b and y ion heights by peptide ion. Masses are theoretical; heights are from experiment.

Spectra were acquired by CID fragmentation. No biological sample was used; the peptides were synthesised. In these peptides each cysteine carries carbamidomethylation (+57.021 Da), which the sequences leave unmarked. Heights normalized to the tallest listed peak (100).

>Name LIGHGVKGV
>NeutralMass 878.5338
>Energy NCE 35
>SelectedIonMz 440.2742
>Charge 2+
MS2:
[175.11]=9.0 y2; [227.18]=17.0 b2; [284.20]=4.0 b3; [298.68]=11.0 y6(2+); [303.20]=14.0 y3
[327.19]=100.0 y7(2+); [353.22]=15.0 b7(2+); [381.73]=16.0 b8(2+); [383.73]=31.0 y8(2+); [402.27]=4.0 y4
[421.26]=13.0 b4; [459.29]=28.0 y5; [478.28]=4.0 b5; [577.35]=24.0 b6; [596.35]=12.0 y6
[653.37]=96.0 y7; [705.44]=17.0 b7; [762.46]=2.0 b8; [766.46]=4.0 y8

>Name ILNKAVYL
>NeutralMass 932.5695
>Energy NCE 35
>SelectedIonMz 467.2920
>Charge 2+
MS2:
[227.18]=31.0 b2; [235.16]=2.0 b4(2+); [295.17]=63.0 y2; [341.22]=4.0 b3; [354.21]=1.0 y6(2+)
[394.23]=4.0 y3; [401.74]=19.0 b7(2+); [410.75]=6.0 y7(2+); [540.35]=4.0 b5; [593.37]=4.0 y5
[639.42]=73.0 b6; [707.41]=100.0 y6; [802.48]=52.0 b7; [820.49]=9.0 y7

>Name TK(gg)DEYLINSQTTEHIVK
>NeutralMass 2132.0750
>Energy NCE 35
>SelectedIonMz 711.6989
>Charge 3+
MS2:
[230.11]=2.0 b3(2+); [246.18]=8.0 y2; [248.67]=2.0 y4(2+); [294.63]=1.0 b4(2+); [313.19]=2.0 y5(2+)
[344.19]=18.0 b2; [359.27]=9.0 y3; [363.71]=1.0 y6(2+); [414.23]=4.0 y7(2+); [432.71]=6.0 b6(2+)
[459.22]=12.0 b3; [478.26]=6.0 y8(2+); [489.25]=7.0 b7(2+); [496.32]=23.0 y4; [521.78]=21.0 y9(2+)
[546.27]=11.0 b8(2+); [578.80]=51.0 y10(2+); [588.26]=11.0 b4; [589.79]=19.0 b9(2+); [625.37]=17.0 y5
[635.34]=36.0 y11(2+); [653.82]=6.0 b10(2+); [691.89]=10.0 y12(2+); [704.34]=3.0 b11(2+); [726.41]=33.0 y6
[751.33]=27.0 b5; [754.86]=2.0 b12(2+); [773.42]=16.0 y13(2+); [819.39]=4.0 b13(2+); [827.46]=74.0 y7
[837.94]=23.0 y14(2+); [864.41]=99.0 b6; [887.92]=16.0 b14(2+); [895.45]=100.0 y15(2+); [944.46]=30.0 b15(2+)
[955.52]=23.0 y8; [977.49]=64.0 b7; [993.99]=28.0 b16(2+); [1016.52]=8.0 y16(2+); [1042.55]=32.0 y9
[1091.54]=13.0 b8; [1156.60]=35.0 y10; [1178.57]=4.0 b9; [1269.68]=5.0 y11; [1306.63]=3.0 b10
[1382.76]=1.0 y12; [1545.83]=1.0 y13

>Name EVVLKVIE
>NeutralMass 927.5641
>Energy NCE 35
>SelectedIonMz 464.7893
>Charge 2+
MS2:
[148.06]=69.2 y1; [229.12]=13.5 b2; [261.14]=30.8 y2; [328.19]=3.8 b3; [350.73]=48.1 y6(2+)
[360.21]=19.2 y3; [391.26]=1.9 b7(2+); [441.27]=3.8 b4; [488.31]=100.0 y4; [601.39]=46.1 y5
[668.43]=1.9 b6; [700.46]=42.3 y6; [781.52]=9.6 b7